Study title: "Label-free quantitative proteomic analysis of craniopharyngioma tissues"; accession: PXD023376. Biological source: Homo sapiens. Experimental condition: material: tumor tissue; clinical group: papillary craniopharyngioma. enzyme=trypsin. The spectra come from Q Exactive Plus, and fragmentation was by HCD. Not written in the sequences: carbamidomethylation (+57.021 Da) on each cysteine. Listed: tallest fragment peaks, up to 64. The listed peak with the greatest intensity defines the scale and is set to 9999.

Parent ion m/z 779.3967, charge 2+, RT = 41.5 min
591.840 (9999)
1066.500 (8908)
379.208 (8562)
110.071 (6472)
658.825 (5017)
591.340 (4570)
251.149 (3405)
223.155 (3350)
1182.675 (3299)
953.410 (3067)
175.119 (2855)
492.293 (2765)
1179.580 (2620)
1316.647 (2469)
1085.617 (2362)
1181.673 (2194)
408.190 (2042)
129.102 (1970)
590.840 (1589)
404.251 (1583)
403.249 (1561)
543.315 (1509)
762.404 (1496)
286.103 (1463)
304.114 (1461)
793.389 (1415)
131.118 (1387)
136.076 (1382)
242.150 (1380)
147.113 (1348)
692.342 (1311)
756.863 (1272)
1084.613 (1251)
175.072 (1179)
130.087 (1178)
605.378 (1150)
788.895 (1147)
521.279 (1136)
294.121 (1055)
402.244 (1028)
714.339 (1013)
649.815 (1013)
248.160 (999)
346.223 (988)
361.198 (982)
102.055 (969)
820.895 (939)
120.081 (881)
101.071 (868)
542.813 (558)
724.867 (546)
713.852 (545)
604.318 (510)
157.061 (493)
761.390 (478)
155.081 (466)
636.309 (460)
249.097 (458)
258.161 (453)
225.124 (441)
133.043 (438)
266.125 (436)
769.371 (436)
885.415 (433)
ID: IQHILCTGNLCTK [firm, 99%]
Mods: only the fixed ones | Elemental formula: C65H112N20O20S2 | Calculated monoisotopic mass: 1556.7803 Da | Precursor mass error: -0.9 ppm | Matched intensity: 55% | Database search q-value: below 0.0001 | Precursor neutral mass: 1556.779 Da
Peaks accounted for:
ion	m/z
y1	147.113
y2	248.160
y3	408.190
y4	521.279
y6	692.342
y7	793.389
y8	953.410
y9	1066.500
y10	1179.580
y11	1316.647
y11++	658.825
b2	242.150
b3	379.208
b4	492.293
b5	605.378
y1-H2O	129.102
y1-NH3	130.087
y11-H2O++	649.815
y12-H2O++	713.852
y12-NH3++	714.339
b2-NH3	225.124
b3-H2O	361.198
internal-HI-CO	223.155
internal-HI	251.149
internal-QH	266.125
Imm-Q	101.071
Imm-H	110.071
Imm-C(cam)	133.043